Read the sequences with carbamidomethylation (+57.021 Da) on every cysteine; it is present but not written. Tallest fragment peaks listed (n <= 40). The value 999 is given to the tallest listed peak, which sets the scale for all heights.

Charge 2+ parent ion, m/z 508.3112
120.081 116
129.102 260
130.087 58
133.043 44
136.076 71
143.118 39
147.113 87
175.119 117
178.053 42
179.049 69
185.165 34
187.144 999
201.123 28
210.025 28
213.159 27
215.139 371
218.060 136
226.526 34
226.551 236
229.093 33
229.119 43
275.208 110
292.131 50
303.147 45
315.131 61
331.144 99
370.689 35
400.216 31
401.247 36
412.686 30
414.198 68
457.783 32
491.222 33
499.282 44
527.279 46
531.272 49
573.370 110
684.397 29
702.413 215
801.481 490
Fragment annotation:
- 147.113: y1 +K
- 275.208: y2 +K
- 573.370: y5 +ANI
- 702.413: y6 +E
- 801.481: y7 +V
- 401.247: y7^2
- 457.783: y8^2 +L
- 215.139: b2 +TL
- 129.102: y1-H2O
- 130.087: y1-NH3
- 684.397: y6-H2O
- 187.144: a2
- 185.165: LV-CO internal
- 201.123: VE-CO internal
- 213.159: LV internal
- 229.119: VE internal
- 315.131: EAN internal
- 414.198: VEAN internal
Putative peptide: TLVEANIKK (99%)
Modified residues: none
Elemental formula: C45H82N12O14
Monoisotopic mass: 1014.6073 Da
Matched intensity: 68%
From protein: Flagellar secretion chaperone FliS (fliS, A0ABX5QQY0)
Residues: 83-91
Residues the ladder does not order: A5-I7

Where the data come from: Sample origin: Fervidobacterium changbaicum. Conditions of this sample: strain: CBS-1; genome: CP026721. The proteins had been digested by trypsin. Analysis was carried out on Orbitrap Exploris 480.